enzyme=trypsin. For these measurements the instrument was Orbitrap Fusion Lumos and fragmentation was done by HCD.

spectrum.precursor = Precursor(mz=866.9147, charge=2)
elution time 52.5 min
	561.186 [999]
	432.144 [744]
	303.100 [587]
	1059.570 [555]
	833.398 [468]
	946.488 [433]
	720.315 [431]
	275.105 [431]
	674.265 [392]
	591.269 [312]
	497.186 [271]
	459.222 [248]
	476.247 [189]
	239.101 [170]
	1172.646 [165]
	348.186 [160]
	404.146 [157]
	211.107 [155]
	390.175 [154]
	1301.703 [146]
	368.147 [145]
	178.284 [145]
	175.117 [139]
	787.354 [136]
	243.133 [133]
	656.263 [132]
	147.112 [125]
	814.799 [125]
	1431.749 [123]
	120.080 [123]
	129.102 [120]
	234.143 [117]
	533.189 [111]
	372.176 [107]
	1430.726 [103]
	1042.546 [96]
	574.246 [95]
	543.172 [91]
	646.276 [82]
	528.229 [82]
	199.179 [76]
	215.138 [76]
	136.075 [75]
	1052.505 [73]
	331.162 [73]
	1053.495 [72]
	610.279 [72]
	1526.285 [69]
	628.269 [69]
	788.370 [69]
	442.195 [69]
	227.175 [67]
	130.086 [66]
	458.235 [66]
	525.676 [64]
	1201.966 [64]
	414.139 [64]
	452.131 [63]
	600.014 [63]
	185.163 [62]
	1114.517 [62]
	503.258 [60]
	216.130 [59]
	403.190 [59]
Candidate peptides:
  [+26.0157]-M[+15.9949]EEEILLLEDQNSK (confidence 80%)
Peak identities: y1-H2O at 129.102, y1-NH3 at 130.086, y1 at 147.112, int(IL-CO) at 199.179, int(EI-CO) at 215.138, int(IL) at 227.175, y2 at 234.143, b2-CH4SO at 239.101, int(EI) at 243.133, a2 at 275.105, b2 at 303.100, y3-NH3 at 331.162, y3 at 348.186, b3-CH4SO at 368.147, int(EEI) at 372.176, a3 at 404.146, b3-H2O at 414.139, b3 at 432.144, y4-H2O at 458.235, y4-NH3 at 459.222, y4 at 476.247, b4-CH4SO at 497.186, a4 at 533.189, b4-H2O at 543.172, b4 at 561.186, y5-NH3 at 574.246, y5 at 591.269, a5 at 646.276, b5-H2O at 656.263, b5 at 674.265, y6 at 720.315, b6 at 787.354, y7 at 833.398, y8 at 946.488, y9-NH3 at 1042.546, y9 at 1059.570, y10 at 1172.646, y11 at 1301.703, y12 at 1430.726